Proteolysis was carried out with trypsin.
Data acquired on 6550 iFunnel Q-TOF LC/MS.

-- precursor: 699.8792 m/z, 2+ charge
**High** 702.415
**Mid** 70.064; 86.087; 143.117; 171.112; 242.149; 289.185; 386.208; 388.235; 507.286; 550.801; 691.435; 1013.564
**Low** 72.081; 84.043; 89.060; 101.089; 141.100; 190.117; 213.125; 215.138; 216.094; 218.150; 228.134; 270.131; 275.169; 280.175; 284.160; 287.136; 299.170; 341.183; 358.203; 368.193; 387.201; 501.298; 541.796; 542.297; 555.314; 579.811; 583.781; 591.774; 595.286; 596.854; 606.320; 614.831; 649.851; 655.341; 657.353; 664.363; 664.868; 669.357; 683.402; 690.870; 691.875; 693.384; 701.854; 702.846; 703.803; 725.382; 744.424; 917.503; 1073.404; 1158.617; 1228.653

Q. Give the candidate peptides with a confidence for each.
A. AVAGSPTAQEVVAAK
Certainty: 99%

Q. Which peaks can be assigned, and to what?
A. 70.064: Imm-P, 72.081: Imm-V, 84.043: Imm-E-H2O, 143.117: a2+, 171.112: b2+, 218.150: y2+, 228.134: int VAG, 242.149: b3+, 289.185: y3+, 299.170: b4+, 368.193: b5-H2O+, 386.208: b5+, 507.286: y10++, 541.796: y11-H2O++, 542.297: y11-H2O++ 13C, 550.801: y11++, 606.320: y13-NH3++, 614.831: y13++, 655.341: b8+, 664.363: y14++, 664.868: y14++ 13C, 690.870: precursor-H2O++, 744.424: y7+, 1013.564: y10+, 1228.653: y13+

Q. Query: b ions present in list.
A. b2, b3, b4, b5 and b8.